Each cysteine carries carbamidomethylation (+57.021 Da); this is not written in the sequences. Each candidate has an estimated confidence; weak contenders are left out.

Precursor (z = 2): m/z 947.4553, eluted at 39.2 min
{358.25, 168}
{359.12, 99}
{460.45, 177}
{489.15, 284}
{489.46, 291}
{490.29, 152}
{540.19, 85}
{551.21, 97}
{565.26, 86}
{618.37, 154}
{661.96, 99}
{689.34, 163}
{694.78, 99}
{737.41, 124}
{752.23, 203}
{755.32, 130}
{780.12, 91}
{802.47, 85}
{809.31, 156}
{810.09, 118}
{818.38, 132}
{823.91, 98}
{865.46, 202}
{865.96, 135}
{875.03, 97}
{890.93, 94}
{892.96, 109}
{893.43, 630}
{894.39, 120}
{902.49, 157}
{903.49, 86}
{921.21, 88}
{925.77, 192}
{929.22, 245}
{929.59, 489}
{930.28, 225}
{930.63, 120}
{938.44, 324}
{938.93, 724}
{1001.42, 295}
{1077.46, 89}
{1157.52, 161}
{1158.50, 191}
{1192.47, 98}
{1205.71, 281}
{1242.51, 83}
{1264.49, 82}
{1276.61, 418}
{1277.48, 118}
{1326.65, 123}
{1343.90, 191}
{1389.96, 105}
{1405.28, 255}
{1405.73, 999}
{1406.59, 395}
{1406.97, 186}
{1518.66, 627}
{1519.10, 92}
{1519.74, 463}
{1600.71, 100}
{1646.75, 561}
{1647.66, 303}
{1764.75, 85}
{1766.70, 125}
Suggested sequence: IYNCGERPSQAEIQTK (99%)
Modified residues: only the fixed ones | Theoretical neutral mass: 1892.9051 Da | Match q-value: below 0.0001
Fragment ions: 489.46 is y4, 618.37 is y5, 689.34 is y6, 1001.42 is y9, 1157.52 is y10, 1343.90 is y12, 890.93 is y15++, 551.21 is b4, 737.41 is b6, 893.43 is b7, 1077.46 is b9, 1205.71 is b10, 1276.61 is b11, 1405.73 is b12, 1518.66 is b13, 1646.75 is b14, 358.25 is y3-H2O, 1326.65 is y12-NH3, 1600.71 is y14-NH3, 865.46 is a7, 938.93 is precursor-H2O++, 894.39 is b7 M+1, 1277.48 is b11 M+1, 1406.59 is b12 M+1, 1647.66 is b14 M+1

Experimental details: The analysed material came from Prymnesium parvum. Protein cleavage by trypsin. The fragmentation method was CID, and the measurements were made on Orbitrap Fusion. Fragment m/z values are accurate only to about 0.5.